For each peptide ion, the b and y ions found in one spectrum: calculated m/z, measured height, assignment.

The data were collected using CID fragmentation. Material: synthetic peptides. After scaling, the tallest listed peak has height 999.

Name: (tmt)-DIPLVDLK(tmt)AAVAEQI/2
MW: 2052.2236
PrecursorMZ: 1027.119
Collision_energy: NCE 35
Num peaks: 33
345.197 340 b1
458.281 390 b2
460.240 20 y4
555.334 30 b3
559.309 10 y5
586.366 10 y9²⁺
668.418 130 b4
676.931 220 b8²⁺
712.450 390 b9²⁺
747.968 639 b10²⁺
749.956 20 y12²⁺
767.486 160 b5
797.503 979 b11²⁺
798.482 210 y13²⁺
833.021 559 b12²⁺
855.024 10 y14²⁺
882.513 599 b6
897.542 979 b13²⁺
961.572 999 b14²⁺
995.597 160 b7
1058.641 90 y8
1171.725 450 y9
1286.752 150 y10
1352.855 80 b8
1385.820 50 y11
1423.892 50 b9
1494.930 40 b10
1498.904 10 y12
1593.998 30 b11
1595.957 340 y13
1665.035 10 b12
1709.041 70 y14
1794.078 10 b13

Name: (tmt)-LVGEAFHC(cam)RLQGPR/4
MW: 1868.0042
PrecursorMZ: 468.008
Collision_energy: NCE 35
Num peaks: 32
175.119 10 y1
285.672 30 y5²⁺
329.193 60 y3
341.847 839 y8³⁺
343.254 100 b1
363.722 50 y6²⁺
390.870 380 y9³⁺
414.549 859 y10³⁺
433.899 90 b9³⁺
442.323 160 b2
443.737 629 y7²⁺
457.252 90 y4
476.570 40 y12³⁺
492.279 90 b7²⁺
499.344 180 b3
509.593 30 y13³⁺
512.267 999 y8²⁺
514.280 80 b11³⁺
533.287 30 b12³⁺
565.638 10 b13³⁺
570.336 30 y5
572.295 50 b8²⁺
585.801 679 y9²⁺
621.320 420 y10²⁺
628.387 529 b4
685.841 40 y11²⁺
699.424 430 b5
706.887 20 b10²⁺
714.352 90 y12²⁺
763.886 40 y13²⁺
846.492 140 b6
847.954 70 b13²⁺

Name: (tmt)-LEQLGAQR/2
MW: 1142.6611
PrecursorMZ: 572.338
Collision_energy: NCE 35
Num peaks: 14
175.119 240 y1
303.178 40 y2
343.254 460 b1
374.215 60 y3
431.236 310 y4
472.297 999 b2
544.320 300 y5
600.355 699 b3
672.379 759 y6
713.440 739 b4
770.461 629 b5
801.421 819 y7
841.498 829 b6
969.557 789 b7

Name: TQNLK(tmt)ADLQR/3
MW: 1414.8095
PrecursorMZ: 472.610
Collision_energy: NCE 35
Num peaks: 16
230.114 140 b2
303.178 20 y2
344.156 30 b3
407.753 110 b5²⁺
416.262 80 y3
443.271 50 b6²⁺
457.241 110 b4
480.295 200 y6²⁺
500.785 30 b7²⁺
531.289 80 y4
536.837 140 y7²⁺
557.327 20 b8²⁺
593.859 999 y8²⁺
602.326 200 y5
621.356 20 b9²⁺
657.888 10 y9²⁺

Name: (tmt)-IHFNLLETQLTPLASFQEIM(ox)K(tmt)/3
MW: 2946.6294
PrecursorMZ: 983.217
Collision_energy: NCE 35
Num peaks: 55
343.254 62 b1
371.216 104 b4²⁺
376.276 260 y1
427.758 104 b5²⁺
447.252 31 y5²⁺
480.313 42 b2
484.300 73 b6²⁺
520.786 31 y6²⁺
523.311 135 y2
548.821 239 b7²⁺
564.302 10 y7²⁺
599.821 156 y8²⁺
627.382 52 b3
636.395 125 y3
656.363 31 y9²⁺
663.374 687 b9²⁺
704.889 375 y10²⁺
719.916 801 b10²⁺
741.424 94 b4
755.413 229 y11²⁺
765.438 219 y4
770.440 999 b11²⁺
811.955 104 y12²⁺
818.967 104 b12²⁺
854.509 177 b5
875.509 406 b13²⁺
893.496 395 y5
911.027 239 b14²⁺
926.508 114 y14²⁺
954.543 302 b15²⁺
967.593 187 b6
1028.077 62 b16²⁺
1040.565 239 y6
1047.571 21 y16²⁺
1092.107 135 b17²⁺
1096.635 219 b7
1104.113 135 y17²⁺
1127.597 583 y7
1156.628 302 b18²⁺
1197.683 83 b8
1198.634 281 y8
1213.170 146 b19²⁺
1234.669 31 y19²⁺
1286.688 83 b20²⁺
1303.198 31 y20²⁺
1311.718 62 y9
1325.741 94 b9
1408.771 874 y10
1438.826 166 b10
1509.818 166 y11
1539.873 260 b11
1622.902 83 y12
1636.926 10 b12
1750.010 10 b13
1750.961 10 y13

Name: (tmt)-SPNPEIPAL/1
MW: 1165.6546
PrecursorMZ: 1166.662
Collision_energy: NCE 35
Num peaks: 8
528.298 70 b3
639.371 20 y6
753.414 10 y7
754.393 500 b5
850.467 60 y8
867.477 999 b6
964.530 20 b7
1035.567 80 b8

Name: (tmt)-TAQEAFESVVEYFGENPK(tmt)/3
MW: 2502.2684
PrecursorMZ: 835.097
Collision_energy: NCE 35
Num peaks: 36
331.218 10 b1
376.276 230 y1
387.221 10 y5²⁺
402.255 10 b2
460.756 40 y6²⁺
473.328 999 y2
530.314 30 b3
542.287 60 y7²⁺
587.371 519 y3
606.809 20 y8²⁺
656.343 40 y9²⁺
659.356 40 b4
705.877 30 y10²⁺
716.414 190 y4
730.393 100 b5
749.393 40 y11²⁺
773.435 420 y5
813.914 320 y12²⁺
877.462 80 b6
887.448 30 y13²⁺
920.504 170 y6
922.967 20 y14²⁺
987.488 10 y15²⁺
1006.504 110 b7
1051.518 20 y16²⁺
1083.567 70 y7
1087.036 20 y17²⁺
1093.536 50 b8
1192.605 180 b9
1212.610 40 y8
1291.673 140 b10
1311.678 30 y9
1420.716 130 b11
1497.779 10 y11
1583.779 70 b12
1730.848 20 b13

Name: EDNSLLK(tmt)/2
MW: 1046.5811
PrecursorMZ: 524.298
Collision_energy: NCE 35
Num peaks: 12
245.077 30 b2
359.120 20 b3
376.276 769 y1
402.263 20 y5²⁺
446.152 40 b4
459.777 10 y6²⁺
489.360 999 y2
559.236 280 b5
602.444 140 y3
672.320 170 b6
689.476 40 y4
803.519 20 y5